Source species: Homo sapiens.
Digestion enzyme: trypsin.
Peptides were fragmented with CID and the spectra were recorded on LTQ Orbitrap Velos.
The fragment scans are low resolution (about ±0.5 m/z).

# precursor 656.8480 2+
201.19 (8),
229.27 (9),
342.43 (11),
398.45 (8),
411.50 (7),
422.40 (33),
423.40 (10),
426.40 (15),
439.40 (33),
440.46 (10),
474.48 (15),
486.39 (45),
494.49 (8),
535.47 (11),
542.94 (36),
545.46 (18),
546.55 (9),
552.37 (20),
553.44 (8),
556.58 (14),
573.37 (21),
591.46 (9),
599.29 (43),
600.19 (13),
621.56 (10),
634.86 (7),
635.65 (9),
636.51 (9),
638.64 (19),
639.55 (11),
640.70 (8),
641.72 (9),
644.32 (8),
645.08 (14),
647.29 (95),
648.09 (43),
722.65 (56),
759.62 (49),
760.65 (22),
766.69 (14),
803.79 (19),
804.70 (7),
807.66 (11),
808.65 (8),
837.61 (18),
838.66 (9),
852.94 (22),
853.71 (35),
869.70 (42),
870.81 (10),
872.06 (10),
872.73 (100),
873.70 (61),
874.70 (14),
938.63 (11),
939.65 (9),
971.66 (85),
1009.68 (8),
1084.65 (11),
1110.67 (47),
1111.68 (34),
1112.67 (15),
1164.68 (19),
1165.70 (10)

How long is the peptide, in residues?
Number of residues: 11.

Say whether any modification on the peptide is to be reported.
Yes, the peptide has carbamidomethylation on C5 and a heavy SILAC label on K11.

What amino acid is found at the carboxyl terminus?
The residue is lysine (K).

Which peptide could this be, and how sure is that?
DILPC[Carbamidomethyl]LDGYLK[Label:13C(6)] 95%

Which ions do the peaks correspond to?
[(201.19, "a2+"), (229.27, "b2+"), (342.43, "b3+"), (439.40, "b4+"), (440.46, "b4+ iso1"), (486.39, "y4+"), (542.94, "y9++"), (599.29, "b5+"), (600.19, "b5+ iso1"), (971.66, "y8+"), (1084.65, "y9+")]

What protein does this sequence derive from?
DNA-dependent protein kinase catalytic subunit (PRKDC, P78527), residues 791 to 801.

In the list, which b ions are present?
b2, b3, b4 and b5.